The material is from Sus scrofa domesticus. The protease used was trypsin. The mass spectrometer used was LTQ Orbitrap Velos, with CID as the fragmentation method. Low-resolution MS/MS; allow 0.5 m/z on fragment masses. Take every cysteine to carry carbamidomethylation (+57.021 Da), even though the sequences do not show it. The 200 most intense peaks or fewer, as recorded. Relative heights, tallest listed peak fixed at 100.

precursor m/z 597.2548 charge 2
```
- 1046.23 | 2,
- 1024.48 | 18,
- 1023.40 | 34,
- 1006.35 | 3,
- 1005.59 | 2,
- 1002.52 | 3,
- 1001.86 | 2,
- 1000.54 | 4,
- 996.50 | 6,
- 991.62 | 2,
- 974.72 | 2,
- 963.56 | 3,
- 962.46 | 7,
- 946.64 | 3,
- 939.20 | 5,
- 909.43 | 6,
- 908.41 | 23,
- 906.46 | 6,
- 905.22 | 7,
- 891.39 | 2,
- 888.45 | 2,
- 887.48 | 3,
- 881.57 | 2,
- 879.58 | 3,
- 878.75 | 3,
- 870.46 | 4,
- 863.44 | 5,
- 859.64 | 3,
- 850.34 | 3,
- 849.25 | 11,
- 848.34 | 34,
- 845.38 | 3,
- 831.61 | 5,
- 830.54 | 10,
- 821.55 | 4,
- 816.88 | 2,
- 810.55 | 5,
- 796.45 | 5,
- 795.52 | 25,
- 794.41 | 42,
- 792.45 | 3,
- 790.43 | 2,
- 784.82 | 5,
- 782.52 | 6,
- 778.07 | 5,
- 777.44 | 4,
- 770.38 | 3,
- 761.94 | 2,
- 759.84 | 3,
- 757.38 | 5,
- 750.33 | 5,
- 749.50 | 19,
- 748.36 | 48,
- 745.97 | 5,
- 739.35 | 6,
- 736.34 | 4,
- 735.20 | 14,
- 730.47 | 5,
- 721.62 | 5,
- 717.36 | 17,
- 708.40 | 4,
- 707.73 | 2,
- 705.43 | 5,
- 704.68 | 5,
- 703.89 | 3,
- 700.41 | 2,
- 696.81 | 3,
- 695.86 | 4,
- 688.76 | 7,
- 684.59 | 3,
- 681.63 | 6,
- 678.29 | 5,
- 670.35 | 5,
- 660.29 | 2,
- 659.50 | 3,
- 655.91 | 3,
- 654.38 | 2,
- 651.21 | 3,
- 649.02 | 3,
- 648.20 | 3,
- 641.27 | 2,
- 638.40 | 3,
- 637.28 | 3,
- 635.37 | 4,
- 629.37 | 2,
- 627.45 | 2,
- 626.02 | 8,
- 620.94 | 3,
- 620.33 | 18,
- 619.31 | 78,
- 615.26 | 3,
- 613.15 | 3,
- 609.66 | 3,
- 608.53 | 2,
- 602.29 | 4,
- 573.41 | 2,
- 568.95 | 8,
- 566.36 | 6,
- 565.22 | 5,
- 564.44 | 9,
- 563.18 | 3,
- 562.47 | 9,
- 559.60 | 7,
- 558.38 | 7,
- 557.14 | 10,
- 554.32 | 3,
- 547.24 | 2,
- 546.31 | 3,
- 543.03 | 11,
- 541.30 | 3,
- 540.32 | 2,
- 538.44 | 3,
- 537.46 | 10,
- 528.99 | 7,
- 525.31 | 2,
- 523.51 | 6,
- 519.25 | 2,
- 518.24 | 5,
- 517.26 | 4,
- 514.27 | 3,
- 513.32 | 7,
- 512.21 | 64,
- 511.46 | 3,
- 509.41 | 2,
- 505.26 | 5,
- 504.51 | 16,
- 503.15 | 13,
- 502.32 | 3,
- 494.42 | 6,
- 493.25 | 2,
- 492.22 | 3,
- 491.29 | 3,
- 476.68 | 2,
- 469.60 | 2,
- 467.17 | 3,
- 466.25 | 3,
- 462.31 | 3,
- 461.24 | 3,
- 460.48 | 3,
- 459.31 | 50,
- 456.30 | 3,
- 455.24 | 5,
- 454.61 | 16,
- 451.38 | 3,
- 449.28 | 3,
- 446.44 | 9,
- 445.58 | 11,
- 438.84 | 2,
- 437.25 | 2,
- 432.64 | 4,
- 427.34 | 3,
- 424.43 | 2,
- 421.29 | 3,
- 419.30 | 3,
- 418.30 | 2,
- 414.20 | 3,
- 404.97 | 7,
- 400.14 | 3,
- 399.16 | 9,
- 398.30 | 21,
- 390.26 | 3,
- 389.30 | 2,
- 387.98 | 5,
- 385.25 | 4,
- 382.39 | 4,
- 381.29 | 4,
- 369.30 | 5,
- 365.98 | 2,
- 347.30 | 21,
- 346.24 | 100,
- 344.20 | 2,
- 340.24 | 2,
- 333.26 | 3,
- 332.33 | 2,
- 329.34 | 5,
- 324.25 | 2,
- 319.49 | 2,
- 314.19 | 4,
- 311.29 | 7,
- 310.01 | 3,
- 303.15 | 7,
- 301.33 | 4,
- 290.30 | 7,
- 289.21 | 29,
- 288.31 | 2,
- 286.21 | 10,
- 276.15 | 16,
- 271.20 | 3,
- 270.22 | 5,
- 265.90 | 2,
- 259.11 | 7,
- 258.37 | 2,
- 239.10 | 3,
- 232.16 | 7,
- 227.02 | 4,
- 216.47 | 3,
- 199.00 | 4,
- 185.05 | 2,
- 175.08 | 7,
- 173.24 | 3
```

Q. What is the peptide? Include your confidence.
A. GIDCECLGGGR
Est. probability: 99%

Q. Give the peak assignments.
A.
- y2, 232.16
- b3, 286.21
- y3, 289.21
- y4, 346.24
- y8++, 454.61
- y5, 459.31
- y5 iso1, 460.48
- y9++, 512.21
- b5-H2O, 557.14
- y6, 619.31
- y6 iso1, 620.33
- b6, 735.20
- b6 iso1, 736.34
- y7, 748.36
- y7 iso1, 749.50
- b7, 848.34
- b7 iso1, 849.25
- y8-NH3, 891.39
- y8, 908.41
- y8 iso1, 909.43
- b9, 962.46
- b9 iso1, 963.56
- y9, 1023.40
- y9 iso1, 1024.48

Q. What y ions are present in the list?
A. y2, y3, y4, y5, y6, y7, y8 and y9.

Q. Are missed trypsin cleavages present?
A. No site was missed.

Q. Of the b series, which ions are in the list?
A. b3, b6, b7 and b9.